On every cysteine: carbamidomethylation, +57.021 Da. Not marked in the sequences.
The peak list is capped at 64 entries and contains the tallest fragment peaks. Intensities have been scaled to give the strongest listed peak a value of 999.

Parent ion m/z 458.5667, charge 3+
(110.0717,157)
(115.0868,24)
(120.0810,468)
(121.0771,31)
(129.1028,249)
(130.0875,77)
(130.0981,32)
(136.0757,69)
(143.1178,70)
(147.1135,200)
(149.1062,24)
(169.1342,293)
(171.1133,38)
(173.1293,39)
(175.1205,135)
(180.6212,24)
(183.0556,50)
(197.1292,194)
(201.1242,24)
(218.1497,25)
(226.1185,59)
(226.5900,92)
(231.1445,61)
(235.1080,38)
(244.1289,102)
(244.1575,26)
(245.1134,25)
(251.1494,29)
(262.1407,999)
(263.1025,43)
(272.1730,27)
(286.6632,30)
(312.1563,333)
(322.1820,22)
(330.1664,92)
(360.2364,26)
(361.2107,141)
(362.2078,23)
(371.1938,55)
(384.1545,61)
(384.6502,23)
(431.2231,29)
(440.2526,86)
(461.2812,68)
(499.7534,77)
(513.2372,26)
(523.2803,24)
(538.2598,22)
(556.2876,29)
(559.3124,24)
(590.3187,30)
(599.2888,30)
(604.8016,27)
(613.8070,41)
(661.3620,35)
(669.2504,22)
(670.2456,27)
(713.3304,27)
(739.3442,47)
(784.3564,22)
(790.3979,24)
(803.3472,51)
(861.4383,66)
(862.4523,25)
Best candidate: FDLHAEAETGKR [confident, 99%]
Formula: C59H92N18O20
Monoisotopic mass: 1372.6735 Da
Share of listed intensity explained: 28%
Backbone bonds with an ion: 10 of 11
Precursor neutral mass: 1372.678 Da
Interpreted peaks:
Imm-F	120.0810
Imm-H	110.0717
y1	175.1205
y9++	499.7534
y4	461.2812
y8	861.4383
y4++	231.1445
b2	263.1025
y11++	613.8070
a2	235.1080
y6	661.3620
y5-H2O++	286.6632
y5	590.3187
y8++	431.2231
y10++	556.2876
b6	713.3304
y11-H2O++	604.8016
b4	513.2372
y3	360.2364
y7	790.3979
y3++	180.6212
b7	784.3564
y6-H2O++	322.1820

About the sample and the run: Sample origin: Arabidopsis thaliana. Recorded for this sample: strain: Col-0; genotype: wild type; treatment: 15N metabolic labelling. Proteins were digested with trypsin. Fragmentation by HCD; spectra measured on Orbitrap Exploris 240.